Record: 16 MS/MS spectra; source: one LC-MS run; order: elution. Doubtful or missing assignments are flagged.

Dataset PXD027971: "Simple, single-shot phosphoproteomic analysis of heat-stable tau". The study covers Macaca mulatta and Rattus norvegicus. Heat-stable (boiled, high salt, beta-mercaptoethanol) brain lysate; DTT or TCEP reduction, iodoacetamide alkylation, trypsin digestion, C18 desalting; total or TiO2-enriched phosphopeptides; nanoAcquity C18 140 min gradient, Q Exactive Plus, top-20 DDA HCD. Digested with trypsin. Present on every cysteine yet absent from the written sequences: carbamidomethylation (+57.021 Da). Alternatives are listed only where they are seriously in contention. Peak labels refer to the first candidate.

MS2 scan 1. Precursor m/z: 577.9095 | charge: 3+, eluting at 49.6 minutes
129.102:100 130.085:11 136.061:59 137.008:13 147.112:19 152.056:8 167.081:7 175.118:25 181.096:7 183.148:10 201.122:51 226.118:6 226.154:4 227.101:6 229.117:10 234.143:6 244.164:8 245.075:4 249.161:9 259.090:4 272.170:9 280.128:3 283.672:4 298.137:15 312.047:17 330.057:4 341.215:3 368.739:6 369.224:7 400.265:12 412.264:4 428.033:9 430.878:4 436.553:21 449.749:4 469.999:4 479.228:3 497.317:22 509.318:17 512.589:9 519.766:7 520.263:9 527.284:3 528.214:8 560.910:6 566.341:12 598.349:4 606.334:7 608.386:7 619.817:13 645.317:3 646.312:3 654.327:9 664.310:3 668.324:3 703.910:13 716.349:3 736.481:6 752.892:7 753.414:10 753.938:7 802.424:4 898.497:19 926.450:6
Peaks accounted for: 175.118 y1, 201.122 a2, 229.117 b2, 249.161 y4(2+), 283.672 y5-H3PO4(2+), 298.137 b3-H3PO4, 400.265 y3, 497.317 y4, 566.341 y5-H3PO4, 619.817 y11-H3PO4(2+), 664.310 y5, 926.450 y8-H3PO4
Candidate sequences:
1) DIS[Phospho]PSKDNMS[Phospho]PPKR [0.99]
Monoisotopic mass: 1730.7100 Da | Intensity explained: 26% | Bond coverage: 5 of 13 | Observed mass: 1730.707 Da

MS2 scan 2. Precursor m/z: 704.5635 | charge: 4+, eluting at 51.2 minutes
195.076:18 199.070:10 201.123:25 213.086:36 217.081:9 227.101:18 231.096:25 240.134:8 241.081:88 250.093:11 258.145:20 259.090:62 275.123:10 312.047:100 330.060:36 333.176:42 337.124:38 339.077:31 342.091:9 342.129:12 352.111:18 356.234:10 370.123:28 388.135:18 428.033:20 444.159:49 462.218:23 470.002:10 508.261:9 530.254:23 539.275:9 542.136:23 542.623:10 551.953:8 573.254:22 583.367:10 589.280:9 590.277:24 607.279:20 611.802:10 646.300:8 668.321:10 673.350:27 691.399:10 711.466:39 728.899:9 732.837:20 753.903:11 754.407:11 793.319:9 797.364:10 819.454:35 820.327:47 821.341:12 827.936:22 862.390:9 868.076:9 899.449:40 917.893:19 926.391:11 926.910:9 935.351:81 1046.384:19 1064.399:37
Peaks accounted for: 258.145 y2-H2O, 333.176 y3, 356.234 b6(2+), 462.218 y4, 573.254 y5-NH3, 583.367 b5, 590.277 y5, 711.466 b6, 820.327 y7, 935.351 y8, 1046.384 y9-H2O, 1064.399 y9
Candidate sequences:
1) RKNLAKPGVTS[Phospho]TSDSEEDDDQEGEK [0.25]
2) RKNLAKPGVTSTS[Phospho]DSEEDDDQEGEK [0.20]
3) RKNLAKPGVT[Phospho]STSDSEEDDDQEGEK [0.20]
4) RKNLAKPGVTSTSDS[Phospho]EEDDDQEGEK [0.15]
These differ only in where the modification sits.
Observed mass: 2814.225 Da

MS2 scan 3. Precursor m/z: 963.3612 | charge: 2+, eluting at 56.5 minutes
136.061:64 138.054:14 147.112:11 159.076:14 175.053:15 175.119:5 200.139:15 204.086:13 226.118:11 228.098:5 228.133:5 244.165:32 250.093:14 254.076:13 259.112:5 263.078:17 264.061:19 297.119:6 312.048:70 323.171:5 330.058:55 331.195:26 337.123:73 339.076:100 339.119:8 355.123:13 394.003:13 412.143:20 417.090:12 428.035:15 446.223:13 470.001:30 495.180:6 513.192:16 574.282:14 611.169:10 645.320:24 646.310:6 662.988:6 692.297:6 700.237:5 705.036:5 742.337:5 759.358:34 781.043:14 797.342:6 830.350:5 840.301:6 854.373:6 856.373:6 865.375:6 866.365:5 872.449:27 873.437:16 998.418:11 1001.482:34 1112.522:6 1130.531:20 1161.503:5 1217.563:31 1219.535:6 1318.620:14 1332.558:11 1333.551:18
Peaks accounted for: 147.112 y1, 159.076 b2, 228.098 b3-H3PO4, 244.165 y2, 331.195 y3, 446.223 y4, 574.282 y5, 611.169 b6-H3PO4, 645.320 y6, 742.337 y7-NH3, 759.358 y7, 872.449 y8, 1001.482 y9, 1112.522 y10-H2O, 1130.531 y10, 1217.563 y11, 1318.620 y12
Candidate sequences:
1) SAS[Phospho]S[Phospho]DTSEELNAQDSPK [0.85]
2) S[Phospho]ASS[Phospho]DTSEELNAQDSPK [0.05]
These differ only in where the modification sits.
Monoisotopic mass: 1924.6976 Da | Intensity explained: 28% | Bond coverage: 13 of 16 | Observed mass: 1924.708 Da

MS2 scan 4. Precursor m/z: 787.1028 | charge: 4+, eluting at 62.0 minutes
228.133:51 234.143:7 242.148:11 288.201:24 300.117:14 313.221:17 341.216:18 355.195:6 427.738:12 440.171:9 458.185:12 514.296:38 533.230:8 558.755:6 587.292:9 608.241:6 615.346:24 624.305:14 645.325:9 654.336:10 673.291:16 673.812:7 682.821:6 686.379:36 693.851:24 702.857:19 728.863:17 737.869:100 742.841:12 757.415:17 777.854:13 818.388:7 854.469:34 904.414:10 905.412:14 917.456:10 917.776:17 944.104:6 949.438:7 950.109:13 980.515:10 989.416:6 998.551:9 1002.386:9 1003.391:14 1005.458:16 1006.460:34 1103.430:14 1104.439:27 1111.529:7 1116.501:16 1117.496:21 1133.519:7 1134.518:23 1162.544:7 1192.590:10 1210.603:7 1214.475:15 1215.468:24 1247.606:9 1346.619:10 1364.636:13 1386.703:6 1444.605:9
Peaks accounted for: 288.201 y2, 300.117 internal PSD, 355.195 internal PEK, 427.738 y8(2+), 458.185 internal PSDSA, 514.296 y4, 615.346 y5, 645.325 y13-H3PO4(2+), 686.379 y6, 693.851 y14-H3PO4(2+), 742.841 y14(2+), 757.415 y7, 854.469 y8, 980.515 y10-H3PO4, 1192.590 y12-H3PO4, 1386.703 y14-H3PO4
Candidate sequences:
1) AQPSDSAPEKGNKS[Phospho]PSPPPDGS[Phospho]PAATPEIR [0.30]
2) AQPSDSAPEKGNKSPS[Phospho]PPPDGS[Phospho]PAATPEIR [0.25]
3) AQPSDS[Phospho]APEKGNKSPSPPPDGS[Phospho]PAATPEIR [0.10]
4) AQPS[Phospho]DSAPEKGNKSPSPPPDGS[Phospho]PAATPEIR [0.10]
These differ only in where the modification sits.
Observed mass: 3144.382 Da

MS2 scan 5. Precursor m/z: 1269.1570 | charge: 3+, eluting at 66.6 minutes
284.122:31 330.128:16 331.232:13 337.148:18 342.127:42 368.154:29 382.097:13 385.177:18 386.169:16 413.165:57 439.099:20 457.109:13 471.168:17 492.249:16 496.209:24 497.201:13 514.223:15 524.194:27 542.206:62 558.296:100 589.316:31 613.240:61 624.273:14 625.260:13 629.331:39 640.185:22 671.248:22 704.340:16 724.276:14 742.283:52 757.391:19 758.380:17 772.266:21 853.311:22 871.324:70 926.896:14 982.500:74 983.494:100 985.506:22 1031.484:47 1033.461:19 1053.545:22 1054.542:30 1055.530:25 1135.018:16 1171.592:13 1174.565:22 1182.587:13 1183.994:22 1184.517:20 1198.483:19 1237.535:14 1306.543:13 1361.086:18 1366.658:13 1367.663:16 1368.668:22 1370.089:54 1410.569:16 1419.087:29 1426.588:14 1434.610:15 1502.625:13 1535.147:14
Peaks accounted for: 284.122 b3-H3PO4, 330.128 internal EEA, 331.232 y3, 382.097 b3, 413.165 b4-H3PO4, 471.168 internal PEED, 542.206 b5-H3PO4, 589.316 y5, 613.240 b6-H3PO4, 640.185 b5, 704.340 y6, 742.283 b7-H3PO4, 871.324 b8-H3PO4, 926.896 y17(2+), 1031.484 y9, 1033.461 y19(2+), 1135.018 y22-H3PO4(2+), 1183.994 y22(2+), 1198.483 y10, 1370.089 y26-H3PO4(2+), 1410.569 y26-NH3(2+), 1419.087 y26(2+), 1434.610 y27-H3PO4(2+)
Candidate sequences:
1) AET[Phospho]EEAEEPEEDGEDNVSGSASKHS[Phospho]PTEDEEIAK [0.80]
Observed mass: 3804.449 Da

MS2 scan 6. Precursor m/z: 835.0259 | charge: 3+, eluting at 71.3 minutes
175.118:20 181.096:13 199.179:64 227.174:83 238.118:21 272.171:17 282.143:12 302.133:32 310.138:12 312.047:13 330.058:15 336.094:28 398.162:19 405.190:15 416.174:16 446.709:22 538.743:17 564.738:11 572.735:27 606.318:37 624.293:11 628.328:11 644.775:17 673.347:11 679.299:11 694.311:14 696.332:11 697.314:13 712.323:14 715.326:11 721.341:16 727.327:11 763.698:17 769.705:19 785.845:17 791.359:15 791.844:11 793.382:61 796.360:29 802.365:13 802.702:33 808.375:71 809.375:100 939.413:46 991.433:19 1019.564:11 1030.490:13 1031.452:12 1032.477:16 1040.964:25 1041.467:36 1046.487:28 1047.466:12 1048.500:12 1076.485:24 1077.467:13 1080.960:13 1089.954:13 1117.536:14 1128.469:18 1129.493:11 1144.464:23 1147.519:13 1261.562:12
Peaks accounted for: 175.118 y1, 199.179 a2, 227.174 b2, 538.743 y10(2+), 606.318 y6, 644.775 y12(2+), 679.299 y13-H3PO4(2+), 721.341 y7, 791.359 y8-NH3, 791.844 y15-H3PO4(2+), 802.365 precursor-H3PO4(3+), 802.702 precursor-H3PO4(3+) 13C, 808.375 y8, 939.413 y9, 1030.490 b9-H2O, 1048.500 b9, 1076.485 y10, 1089.954 y20-H3PO4(2+), 1117.536 b10-H3PO4
Candidate sequences:
1) ILVS[Phospho]SSRPQS[Phospho]PDHMSDASVSSR [0.45]
2) ILVSS[Phospho]SRPQS[Phospho]PDHMSDASVSSR [0.25]
3) ILVSSS[Phospho]RPQS[Phospho]PDHMSDASVSSR [0.15]
These differ only in where the modification sits.
Observed mass: 2502.056 Da

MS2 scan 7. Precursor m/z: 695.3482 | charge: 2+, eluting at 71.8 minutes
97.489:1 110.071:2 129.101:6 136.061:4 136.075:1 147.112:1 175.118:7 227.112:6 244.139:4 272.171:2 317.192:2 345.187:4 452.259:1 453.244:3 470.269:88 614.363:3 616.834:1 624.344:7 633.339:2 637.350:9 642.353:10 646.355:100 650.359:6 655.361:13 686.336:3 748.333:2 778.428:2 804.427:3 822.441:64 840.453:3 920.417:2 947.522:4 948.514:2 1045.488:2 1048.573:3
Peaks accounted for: 175.118 y1, 227.112 b2-NH3, 244.139 b2, 317.192 a3, 345.187 b3, 452.259 y4-H2O, 453.244 y4-NH3, 470.269 y4, 624.344 b6-H2O, 642.353 b6, 646.355 precursor-H3PO4(2+), 650.359 y6-H3PO4, 686.336 precursor-H2O(2+), 748.333 y6, 822.441 b8-H3PO4, 920.417 b8, 947.522 y9-H3PO4, 1048.573 y10-H3PO4
Candidate sequences:
1) SRTPSLPT[Phospho]PPTR [0.90]
Monoisotopic mass: 1388.6813 Da | Intensity explained: 85% | Bond coverage: 5 of 11 | Observed mass: 1388.682 Da

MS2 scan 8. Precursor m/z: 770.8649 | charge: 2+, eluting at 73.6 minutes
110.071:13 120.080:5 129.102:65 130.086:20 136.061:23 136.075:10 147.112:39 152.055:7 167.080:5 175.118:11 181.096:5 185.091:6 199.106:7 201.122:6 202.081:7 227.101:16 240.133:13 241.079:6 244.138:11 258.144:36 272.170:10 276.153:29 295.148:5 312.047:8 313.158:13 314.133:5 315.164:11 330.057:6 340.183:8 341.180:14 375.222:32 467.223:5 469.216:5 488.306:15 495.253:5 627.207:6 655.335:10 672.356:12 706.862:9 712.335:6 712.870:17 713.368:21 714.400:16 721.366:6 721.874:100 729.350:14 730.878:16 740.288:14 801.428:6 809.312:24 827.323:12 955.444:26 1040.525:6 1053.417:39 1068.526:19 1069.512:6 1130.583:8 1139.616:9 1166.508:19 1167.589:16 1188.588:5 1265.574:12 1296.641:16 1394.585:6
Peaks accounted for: 129.102 y1-H2O, 130.086 y1-NH3, 147.112 y1, 167.080 internal SP-H2O, 185.091 internal SP, 199.106 internal PE-CO, 201.122 internal LS, 227.101 internal PE, 244.138 b2, 258.144 y2-H2O, 276.153 y2, 313.158 b3-H3PO4, 314.133 internal SPE, 340.183 internal PEI, 375.222 y3, 488.306 y4, 627.207 b5, 714.400 y6, 721.874 precursor-H3PO4(2+), 729.350 b7-H3PO4, 740.288 b6, 801.428 y7, 809.312 b7-H2O, 827.323 b7, 955.444 b9-H3PO4, 1053.417 b9, 1068.526 b10-H3PO4, 1130.583 y10, 1166.508 b10, 1167.589 b11-H3PO4, 1265.574 b11, 1296.641 b12-H3PO4
Candidate sequences:
1) RSS[Phospho]SELSPEIVEK [0.90]
2) RS[Phospho]SSELSPEIVEK [0.05]
These differ only in where the modification sits.
Monoisotopic mass: 1539.7182 Da | Intensity explained: 69% | Bond coverage: 9 of 12 | Observed mass: 1539.715 Da

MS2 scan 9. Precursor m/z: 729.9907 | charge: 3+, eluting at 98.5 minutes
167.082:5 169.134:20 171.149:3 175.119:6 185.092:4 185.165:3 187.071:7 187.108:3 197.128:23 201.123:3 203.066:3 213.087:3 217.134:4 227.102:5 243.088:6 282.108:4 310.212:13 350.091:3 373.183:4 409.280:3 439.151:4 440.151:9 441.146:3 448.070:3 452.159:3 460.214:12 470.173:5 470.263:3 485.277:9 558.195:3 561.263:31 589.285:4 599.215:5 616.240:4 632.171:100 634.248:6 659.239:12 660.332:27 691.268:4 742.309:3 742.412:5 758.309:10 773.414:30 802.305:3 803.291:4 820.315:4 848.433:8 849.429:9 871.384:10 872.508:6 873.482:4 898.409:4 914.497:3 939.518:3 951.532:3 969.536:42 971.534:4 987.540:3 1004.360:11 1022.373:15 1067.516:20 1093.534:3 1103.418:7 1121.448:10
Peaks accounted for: 169.134 internal VP-CO, 175.119 y1, 187.071 internal EG, 197.128 internal VP, 201.123 internal VT, 203.066 internal SD, 310.212 internal PVL, 373.183 y3-H3PO4, 409.280 internal VPVL, 460.214 y4-H3PO4, 485.277 y9-H3PO4(2+), 558.195 y4, 561.263 y5-H3PO4, 616.240 b6-H2O, 634.248 b6, 659.239 y5, 660.332 y6-H3PO4, 691.268 b7, 758.309 y6, 773.414 y7-H3PO4, 802.305 b8-H2O, 803.291 b8-NH3, 820.315 b8, 871.384 y7, 969.536 y9-H3PO4, 1004.360 b10-H2O, 1022.373 b10, 1067.516 y9, 1103.418 b11-H2O, 1121.448 b11
Candidate sequences:
1) QMGSTEGESDVPVLVTSES[Phospho]R [0.70]
2) QMGSTEGESDVPVLVTS[Phospho]ESR [0.30]
These differ only in where the modification sits.
Observed mass: 2186.950 Da

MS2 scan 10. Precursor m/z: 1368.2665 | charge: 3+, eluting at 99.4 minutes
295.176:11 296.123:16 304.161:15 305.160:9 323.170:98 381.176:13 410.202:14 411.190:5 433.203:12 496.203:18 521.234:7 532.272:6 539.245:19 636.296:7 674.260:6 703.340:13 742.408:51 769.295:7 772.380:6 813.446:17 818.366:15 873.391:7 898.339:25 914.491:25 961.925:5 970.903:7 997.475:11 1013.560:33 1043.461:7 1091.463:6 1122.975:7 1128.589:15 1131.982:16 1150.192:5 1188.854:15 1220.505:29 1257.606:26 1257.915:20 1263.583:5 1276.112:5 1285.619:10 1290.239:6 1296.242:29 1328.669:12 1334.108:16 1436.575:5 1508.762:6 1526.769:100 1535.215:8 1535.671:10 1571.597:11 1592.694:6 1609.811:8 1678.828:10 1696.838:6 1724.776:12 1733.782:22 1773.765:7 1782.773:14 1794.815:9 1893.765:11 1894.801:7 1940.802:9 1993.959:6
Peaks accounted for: 296.123 b3-H2O, 304.161 y2, 323.170 internal PPQ, 381.176 internal PPAD, 410.202 internal SPPQ, 411.190 b4, 433.203 y3, 496.203 internal PPADD, 521.234 b5-H2O, 532.272 y4, 539.245 b5, 636.296 b6, 742.408 y6, 813.446 y7, 914.491 y8, 997.475 y18(2+), 1013.560 y9, 1091.463 b11, 1128.589 y10, 1296.242 y37(3+), 1328.669 y12, 1334.108 y25(2+), 1436.575 b14, 1508.762 y14-H2O, 1526.769 y14, 1592.694 y30(2+), 1609.811 y15-H3PO4, 1696.838 y16-H3PO4, 1733.782 y34-H3PO4(2+), 1773.765 y34-H2O(2+), 1782.773 y34(2+), 1794.815 y16, 1993.959 y18
Candidate sequences:
1) ESPPQPPADDGSEEPGSETSDAKST[Phospho]PTAEDVTAPLVEER [0.85]
2) ESPPQPPADDGSEEPGSETSDAKS[Phospho]TPTAEDVTAPLVEER [0.10]
These differ only in where the modification sits.
Monoisotopic mass: 4101.7699 Da | Intensity explained: 65% | Bond coverage: 19 of 38 | Observed mass: 4101.778 Da

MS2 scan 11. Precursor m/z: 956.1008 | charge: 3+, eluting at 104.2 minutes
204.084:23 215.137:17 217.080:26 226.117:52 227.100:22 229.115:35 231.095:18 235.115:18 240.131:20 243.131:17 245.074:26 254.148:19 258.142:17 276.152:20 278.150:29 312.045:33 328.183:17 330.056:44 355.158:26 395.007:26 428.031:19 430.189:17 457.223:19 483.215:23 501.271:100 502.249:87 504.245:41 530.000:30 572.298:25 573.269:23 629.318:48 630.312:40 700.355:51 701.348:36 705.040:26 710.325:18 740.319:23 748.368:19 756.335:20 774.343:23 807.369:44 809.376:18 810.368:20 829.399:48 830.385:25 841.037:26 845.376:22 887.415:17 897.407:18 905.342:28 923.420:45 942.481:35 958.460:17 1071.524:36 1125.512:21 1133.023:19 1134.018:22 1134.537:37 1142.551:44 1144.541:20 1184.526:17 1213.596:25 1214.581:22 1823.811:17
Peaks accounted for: 226.117 internal GAP, 229.115 b2, 258.142 y2-H2O, 276.152 y2, 328.183 b3, 355.158 internal PQE, 457.223 b4, 572.298 y5, 629.318 y6, 700.355 y7, 756.335 b7-H2O, 774.343 b7, 829.399 y8, 887.415 b8, 923.420 precursor-H3PO4(3+), 942.481 y9, 958.460 b9, 1071.524 y10, 1125.512 y11-NH3, 1142.551 y11, 1213.596 y12
Candidate sequences:
1) IDVESTELASSES[Phospho]PQAAELEAGAPQEK [0.75]
2) IDVESTELASS[Phospho]ESPQAAELEAGAPQEK [0.10]
3) IDVESTELAS[Phospho]SESPQAAELEAGAPQEK [0.10]
These differ only in where the modification sits.
Observed mass: 2865.281 Da

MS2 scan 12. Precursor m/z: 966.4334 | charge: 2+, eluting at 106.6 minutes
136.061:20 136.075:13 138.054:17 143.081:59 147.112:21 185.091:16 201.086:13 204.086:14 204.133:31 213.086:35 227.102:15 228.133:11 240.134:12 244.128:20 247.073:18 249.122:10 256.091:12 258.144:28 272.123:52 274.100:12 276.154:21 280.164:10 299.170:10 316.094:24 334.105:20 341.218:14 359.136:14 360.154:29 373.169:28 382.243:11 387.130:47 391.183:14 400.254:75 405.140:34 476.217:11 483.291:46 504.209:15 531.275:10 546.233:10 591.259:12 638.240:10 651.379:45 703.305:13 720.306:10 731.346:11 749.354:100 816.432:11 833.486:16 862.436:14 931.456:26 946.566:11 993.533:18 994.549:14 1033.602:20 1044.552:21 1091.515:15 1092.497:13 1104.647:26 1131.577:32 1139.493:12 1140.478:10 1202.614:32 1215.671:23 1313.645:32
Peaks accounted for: 147.112 y1, 204.133 y2, 228.133 internal VQ, 240.134 internal SAV-H2O, 247.073 b2, 256.091 internal DSA-H2O, 258.144 internal SAV, 274.100 internal DSA, 299.170 internal AVQ, 316.094 b3-H2O, 334.105 b3, 373.169 internal DSAV, 382.243 y4-H2O, 387.130 b4-H2O, 400.254 y4, 405.140 b4, 476.217 a5, 483.291 y5-H3PO4, 504.209 b5, 546.233 internal PAT[Phospho]PV, 651.379 y7-H3PO4, 703.305 b7, 731.346 y7-H2O, 749.354 y7, 862.436 y8, 931.456 y9-H3PO4, 1131.577 y11-H3PO4, 1202.614 y12-H3PO4
Candidate sequences:
1) MDSAVQASLS[Phospho]LPAT[Phospho]PVGK [0.85]
2) MDSAVQAS[Phospho]LSLPAT[Phospho]PVGK [0.10]
These differ only in where the modification sits.
Monoisotopic mass: 1930.8512 Da | Intensity explained: 53% | Bond coverage: 10 of 17 | Observed mass: 1930.852 Da

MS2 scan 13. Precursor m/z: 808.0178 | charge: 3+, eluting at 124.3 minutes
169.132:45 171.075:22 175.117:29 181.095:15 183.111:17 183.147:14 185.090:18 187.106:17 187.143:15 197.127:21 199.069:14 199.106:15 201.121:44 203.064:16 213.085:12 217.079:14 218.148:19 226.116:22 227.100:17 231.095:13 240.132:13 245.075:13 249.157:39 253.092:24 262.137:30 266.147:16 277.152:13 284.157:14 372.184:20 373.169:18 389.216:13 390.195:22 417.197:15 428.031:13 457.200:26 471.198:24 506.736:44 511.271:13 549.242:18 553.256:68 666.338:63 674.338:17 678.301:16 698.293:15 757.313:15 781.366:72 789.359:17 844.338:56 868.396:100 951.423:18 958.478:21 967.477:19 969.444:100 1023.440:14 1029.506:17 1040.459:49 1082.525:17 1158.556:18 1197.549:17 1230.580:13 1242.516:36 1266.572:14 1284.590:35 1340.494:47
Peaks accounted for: 169.132 internal PV-CO, 187.106 internal VS, 197.127 internal PV, 203.064 internal SD, 249.157 internal LY-CO, 262.137 y2, 266.147 internal PVS-H2O, 277.152 internal LY, 284.157 internal PVS, 372.184 y3-H2O, 373.169 y3-NH3, 390.195 y3, 417.197 internal SDLT, 471.198 b9-H3PO4(2+), 553.256 y4, 666.338 y5, 678.301 b13-H3PO4(2+), 757.313 b7-H2O, 781.366 y6, 844.338 b8-H3PO4, 868.396 y7, 951.423 y8-H2O, 969.444 y8, 1040.459 b10-H3PO4, 1082.525 y9, 1197.549 y10, 1242.516 b12-H3PO4, 1266.572 y11-H2O, 1284.590 y11, 1340.494 b12
Candidate sequences:
1) [Gln->pyro-Glu]-QGFSDKES[Phospho]PVSDLTSDLYQDK [0.65]
2) [Gln->pyro-Glu]-QGFS[Phospho]DKESPVSDLTSDLYQDK [0.35]
These differ only in where the modification sits.
Observed mass: 2421.032 Da

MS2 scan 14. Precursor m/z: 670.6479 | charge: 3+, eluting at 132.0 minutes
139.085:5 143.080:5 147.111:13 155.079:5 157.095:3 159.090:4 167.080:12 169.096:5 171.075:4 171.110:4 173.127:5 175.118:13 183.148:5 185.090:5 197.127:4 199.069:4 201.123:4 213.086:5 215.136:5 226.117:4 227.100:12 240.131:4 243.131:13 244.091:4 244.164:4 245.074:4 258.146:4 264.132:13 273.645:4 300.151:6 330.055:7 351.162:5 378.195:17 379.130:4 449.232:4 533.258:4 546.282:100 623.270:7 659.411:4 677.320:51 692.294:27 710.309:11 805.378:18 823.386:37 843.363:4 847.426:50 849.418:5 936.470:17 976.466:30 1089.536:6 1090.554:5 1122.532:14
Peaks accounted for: 147.111 y1, 157.095 internal PS-CO, 167.080 b2-H3PO4, 169.096 internal PA, 171.110 internal GI, 173.127 internal SL-CO, 185.090 internal PS, 201.123 internal SL, 215.136 internal LE-CO, 243.131 internal LE, 264.132 b3-H3PO4, 273.645 y6(2+), 300.151 internal LEG, 351.162 b4-H3PO4, 378.195 y4, 449.232 y5, 546.282 y6, 623.270 b7-H3PO4, 677.320 y7, 710.309 b8-H3PO4, 823.386 b9-H3PO4, 847.426 y9, 936.470 b10-H3PO4, 976.466 y10, 1122.532 b12-H3PO4
Candidate sequences:
1) S[Phospho]PPSGSQSLLEGIMPASGSK [0.80]
2) SPPSGS[Phospho]QSLLEGIMPASGSK [0.05]
3) SPPS[Phospho]GSQSLLEGIMPASGSK [0.05]
These differ only in where the modification sits.
Observed mass: 2008.922 Da

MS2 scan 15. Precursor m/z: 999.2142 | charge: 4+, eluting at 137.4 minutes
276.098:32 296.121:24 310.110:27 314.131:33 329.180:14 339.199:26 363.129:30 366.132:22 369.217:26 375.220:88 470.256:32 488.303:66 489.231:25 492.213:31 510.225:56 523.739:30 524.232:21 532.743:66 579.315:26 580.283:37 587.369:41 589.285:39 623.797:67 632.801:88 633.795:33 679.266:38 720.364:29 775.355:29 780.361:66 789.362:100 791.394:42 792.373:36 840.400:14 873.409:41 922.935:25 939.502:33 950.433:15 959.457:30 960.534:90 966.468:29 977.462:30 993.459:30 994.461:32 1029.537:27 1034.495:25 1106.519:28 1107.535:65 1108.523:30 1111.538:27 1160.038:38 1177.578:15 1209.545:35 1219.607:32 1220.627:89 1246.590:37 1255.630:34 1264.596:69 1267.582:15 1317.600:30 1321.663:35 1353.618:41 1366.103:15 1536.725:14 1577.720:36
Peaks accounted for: 296.121 internal PSE-H2O, 314.131 internal PSE, 329.180 b3, 339.199 internal PAVA, 375.220 y3, 488.303 y4, 489.231 b8(2+), 523.739 b9-H2O(2+), 524.232 b9-NH3(2+), 532.743 b9(2+), 579.315 b5, 580.283 b10-H2O(2+), 587.369 y5, 589.285 b10(2+), 623.797 b11-H2O(2+), 632.801 b11(2+), 780.361 b14-H2O(2+), 789.362 b14(2+), 840.400 b7, 873.409 b16(2+), 922.935 b17(2+), 959.457 b8-H2O, 960.534 y8, 977.462 b8, 993.459 b19-NH3(2+), 1029.537 y9-H3PO4, 1107.535 b21-NH3(2+), 1111.538 y20-H3PO4(2+), 1160.038 y21-H3PO4(2+), 1177.578 b10, 1246.590 b11-H2O, 1255.630 y11-H3PO4, 1264.596 b11, 1353.618 y11, 1577.720 b14
Candidate sequences:
1) KAEHICTHSLSPSEPAVASVEKDS[Phospho]PES[Phospho]PFEVIIDK [0.70]
2) KAEHICTHSLSPSEPAVAS[Phospho]VEKDSPES[Phospho]PFEVIIDK [0.15]
These differ only in where the modification sits.
Observed mass: 3992.828 Da

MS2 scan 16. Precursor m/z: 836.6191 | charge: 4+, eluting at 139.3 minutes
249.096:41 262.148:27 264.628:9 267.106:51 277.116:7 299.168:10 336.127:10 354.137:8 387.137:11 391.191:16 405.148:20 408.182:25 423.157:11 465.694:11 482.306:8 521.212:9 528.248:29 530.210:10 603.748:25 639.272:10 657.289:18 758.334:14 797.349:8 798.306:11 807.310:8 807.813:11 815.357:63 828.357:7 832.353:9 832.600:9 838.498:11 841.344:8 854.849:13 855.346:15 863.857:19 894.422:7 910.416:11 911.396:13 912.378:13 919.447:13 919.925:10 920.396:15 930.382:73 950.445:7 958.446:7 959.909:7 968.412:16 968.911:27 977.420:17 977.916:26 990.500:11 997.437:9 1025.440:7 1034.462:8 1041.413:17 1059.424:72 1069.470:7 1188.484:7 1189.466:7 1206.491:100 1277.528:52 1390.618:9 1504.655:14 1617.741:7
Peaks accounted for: 249.096 b2-H2O, 262.148 y2, 264.628 y4(2+), 267.106 b2, 277.116 internal FE, 299.168 internal QGI, 336.127 b3-H2O, 354.137 b3, 391.191 y3, 408.182 y7(2+), 423.157 b4-H3PO4, 465.694 y8(2+), 521.212 y9-H2O(2+), 528.248 y4, 530.210 y9(2+), 603.748 y10(2+), 639.272 y11(2+), 657.289 y5, 758.334 y6, 797.349 y7-H2O, 798.306 b15-H2O(2+), 807.310 b15(2+), 807.813 b15(2+) 13C, 815.357 y7, 832.353 precursor-NH3(4+), 832.600 precursor-NH3(4+) 13C, 854.849 b16-H2O(2+), 855.346 b16-NH3(2+), 863.857 b16(2+), 894.422 y16(2+), 911.396 b17-H2O(2+), 912.378 y8-H2O, 920.396 b17(2+), 930.382 y8, 958.446 y17(2+), 968.412 b18-H2O(2+), 968.911 b18-NH3(2+), 977.420 b18(2+), 977.916 b18(2+) 13C, 997.437 y27(3+), 1025.440 b19-NH3(2+), 1041.413 y9-H2O, 1059.424 y9, 1069.470 b20(2+), 1188.484 y10-H2O, 1189.466 y10-NH3, 1206.491 y10, 1277.528 y11, 1390.618 y12, 1504.655 y13, 1617.741 y14
Candidate sequences:
1) EHSS[Phospho]PSNSGTQHVQGIINLAFEDGTEHESR [0.55]
2) EHSSPSNS[Phospho]GTQHVQGIINLAFEDGTEHESR [0.20]
3) EHSSPS[Phospho]NSGTQHVQGIINLAFEDGTEHESR [0.15]
4) EHSSPSNSGT[Phospho]QHVQGIINLAFEDGTEHESR [0.05]
These differ only in where the modification sits.
Observed mass: 3342.447 Da